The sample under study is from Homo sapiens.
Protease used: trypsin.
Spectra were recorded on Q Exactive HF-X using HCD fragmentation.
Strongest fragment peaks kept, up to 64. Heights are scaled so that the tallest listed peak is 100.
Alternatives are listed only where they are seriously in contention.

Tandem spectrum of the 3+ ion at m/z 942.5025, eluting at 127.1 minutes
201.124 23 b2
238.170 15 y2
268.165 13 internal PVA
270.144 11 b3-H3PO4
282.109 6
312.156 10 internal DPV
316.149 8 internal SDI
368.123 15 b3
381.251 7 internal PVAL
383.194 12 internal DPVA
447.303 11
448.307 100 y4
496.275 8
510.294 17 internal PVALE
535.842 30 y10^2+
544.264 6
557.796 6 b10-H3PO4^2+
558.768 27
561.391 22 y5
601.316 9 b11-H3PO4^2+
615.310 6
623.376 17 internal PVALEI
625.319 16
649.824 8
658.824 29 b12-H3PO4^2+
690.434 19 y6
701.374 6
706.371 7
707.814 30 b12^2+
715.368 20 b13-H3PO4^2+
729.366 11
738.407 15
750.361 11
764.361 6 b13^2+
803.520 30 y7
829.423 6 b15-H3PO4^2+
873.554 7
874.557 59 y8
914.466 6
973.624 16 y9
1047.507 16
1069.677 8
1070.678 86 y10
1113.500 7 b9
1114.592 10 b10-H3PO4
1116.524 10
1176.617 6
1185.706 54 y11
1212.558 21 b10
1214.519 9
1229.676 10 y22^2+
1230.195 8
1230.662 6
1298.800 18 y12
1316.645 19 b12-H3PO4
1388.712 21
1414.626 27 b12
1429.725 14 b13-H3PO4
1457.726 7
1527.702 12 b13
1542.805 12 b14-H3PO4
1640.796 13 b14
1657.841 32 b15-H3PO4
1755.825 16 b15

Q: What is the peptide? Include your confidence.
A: SLS(+79.97)PDEER(+6.02)LVSDIIDPVALEIPLSK(+4.03)
Confidence: fairly high

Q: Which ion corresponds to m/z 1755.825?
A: The ion b15 accounts for m/z 1755.825: the first 15 residues (SLSPDEERLVSDIID), charge 1+.

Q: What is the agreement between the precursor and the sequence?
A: The error is +3.6 ppm relative to the theoretical m/z of 942.4991.

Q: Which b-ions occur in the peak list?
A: b2, b3, b9, b10, b12, b13, b14 and b15.

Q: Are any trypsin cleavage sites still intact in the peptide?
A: It has none.